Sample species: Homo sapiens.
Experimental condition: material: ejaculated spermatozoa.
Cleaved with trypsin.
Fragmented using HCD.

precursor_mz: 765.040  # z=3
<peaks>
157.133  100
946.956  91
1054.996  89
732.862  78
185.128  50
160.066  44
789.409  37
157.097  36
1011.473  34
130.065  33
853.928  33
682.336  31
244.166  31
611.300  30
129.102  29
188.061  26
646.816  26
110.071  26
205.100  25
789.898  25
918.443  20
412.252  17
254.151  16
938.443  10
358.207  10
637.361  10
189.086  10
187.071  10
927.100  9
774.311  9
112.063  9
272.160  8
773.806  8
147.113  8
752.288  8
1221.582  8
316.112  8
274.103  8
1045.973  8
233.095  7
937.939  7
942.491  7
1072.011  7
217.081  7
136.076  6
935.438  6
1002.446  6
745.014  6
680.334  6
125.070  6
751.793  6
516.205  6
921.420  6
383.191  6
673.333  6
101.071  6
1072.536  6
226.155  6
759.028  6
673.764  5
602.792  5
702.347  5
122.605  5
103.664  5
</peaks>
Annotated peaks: 147.113 y1 +K; 244.166 y2 +P; 358.207 y4 +GG; 1221.582 y12; 611.300 y12++; 646.816 y13++ +A; 682.336 y14++ +A; 732.862 y15++ +T; 789.409 y16++ +I; 853.928 y17++ +E; 918.443 y18++ +E; 946.956 y19++ +G; 1011.473 y20++ +E; 1054.996 y21++ +S; 185.128 b2 +AL; 272.160 b3 +S; 129.102 y1-H2O; 226.155 y2-H2O; 602.792 y12-NH3++; 673.333 y14-H2O++; 937.939 y19-H2O++; 938.443 y19-NH3++; 1045.973 y21-H2O++; 254.151 b3-H2O; 383.191 b4-H2O; 157.133 a2; 759.028 precursor-H2O+++; 187.071 internal-EG; 189.086 internal-SE-CO; 217.081 internal-SE; 274.103 internal-SEG; 316.112 internal-EGE; 110.071 Imm-H
Ranked matches:
1) ALSEGEEITAAPEREGTGHGGPK, almost certain, 99%
Modified residues: none | Theoretical neutral mass: 2292.0982 Da | From protein: Cilia- and flagella-associated protein 410 (CFAP410, O43822) | Organism: Homo sapiens | Order taken from the database: A1-L2, P12-H19